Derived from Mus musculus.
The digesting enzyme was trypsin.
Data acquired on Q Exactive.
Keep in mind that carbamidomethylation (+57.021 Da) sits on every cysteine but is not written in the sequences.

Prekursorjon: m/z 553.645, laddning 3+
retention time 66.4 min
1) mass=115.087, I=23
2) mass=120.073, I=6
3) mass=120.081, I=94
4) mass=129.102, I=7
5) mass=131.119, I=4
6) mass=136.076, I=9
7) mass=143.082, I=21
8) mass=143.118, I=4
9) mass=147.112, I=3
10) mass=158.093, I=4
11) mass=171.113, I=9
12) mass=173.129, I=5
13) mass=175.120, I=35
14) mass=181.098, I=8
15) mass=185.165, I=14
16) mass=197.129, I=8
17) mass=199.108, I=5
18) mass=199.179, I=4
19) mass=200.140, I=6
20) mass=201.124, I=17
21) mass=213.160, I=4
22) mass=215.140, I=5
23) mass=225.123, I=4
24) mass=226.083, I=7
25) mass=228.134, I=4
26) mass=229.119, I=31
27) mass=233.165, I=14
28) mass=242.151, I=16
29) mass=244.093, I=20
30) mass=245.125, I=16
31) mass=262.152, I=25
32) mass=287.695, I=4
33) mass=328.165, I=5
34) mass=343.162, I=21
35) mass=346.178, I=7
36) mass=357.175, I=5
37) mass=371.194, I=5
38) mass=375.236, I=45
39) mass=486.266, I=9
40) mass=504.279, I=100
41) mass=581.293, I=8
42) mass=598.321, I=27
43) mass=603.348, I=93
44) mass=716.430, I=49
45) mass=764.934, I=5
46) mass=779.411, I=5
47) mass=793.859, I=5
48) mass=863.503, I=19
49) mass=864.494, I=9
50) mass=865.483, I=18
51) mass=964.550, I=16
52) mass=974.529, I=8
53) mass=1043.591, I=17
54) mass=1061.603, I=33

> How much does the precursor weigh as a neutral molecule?
(m/z − 1.00728) × 3 = 1657.913 Da.

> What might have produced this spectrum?
1) AAVENLPTFLVELSR: high

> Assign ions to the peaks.
| m/z | ion |
|---|---|
| 175.120 | y1 |
| 262.152 | y2 |
| 375.236 | y3 |
| 504.279 | y4 |
| 603.348 | y5 |
| 716.430 | y6 |
| 863.503 | y7 |
| 964.550 | y8 |
| 1061.603 | y9 |
| 143.082 | b2 |
| 242.151 | b3 |
| 371.194 | b4 |
| 598.321 | b6 |
| 158.093 | y1-NH3 |
| 245.125 | y2-NH3 |
| 486.266 | y4-H2O |
| 1043.591 | y9-H2O |
| 581.293 | b6-NH3 |
| 115.087 | a2 |
| 143.118 | int(AV-CO) |
| 171.113 | int(AV) |
| 173.129 | int(LS-CO) |
| 181.098 | int(PT-H2O) |
| 185.165 | int(LV-CO) |
| 199.108 | int(PT) |
| 200.140 | int(NL-CO) |
| 201.124 | int(LS) |
| 213.160 | int(LV) |
| 226.083 | int(EN-H2O) |
| 228.134 | int(NL) |
| 229.119 | int(VE) |
| 244.093 | int(EN) |
| 328.165 | int(PTF-H2O) |
| 343.162 | int(VEN) |
| 346.178 | int(PTF) |
| 120.081 | F immonium |

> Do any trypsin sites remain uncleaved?
Missed sites: 0.

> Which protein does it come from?
Importin subunit beta-1 (Kpnb1, P70168), residues 28 to 42.

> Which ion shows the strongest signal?
The peak at m/z 504.279 belongs to y4, i.e. the last 4 residues (ELSR), charge 1+.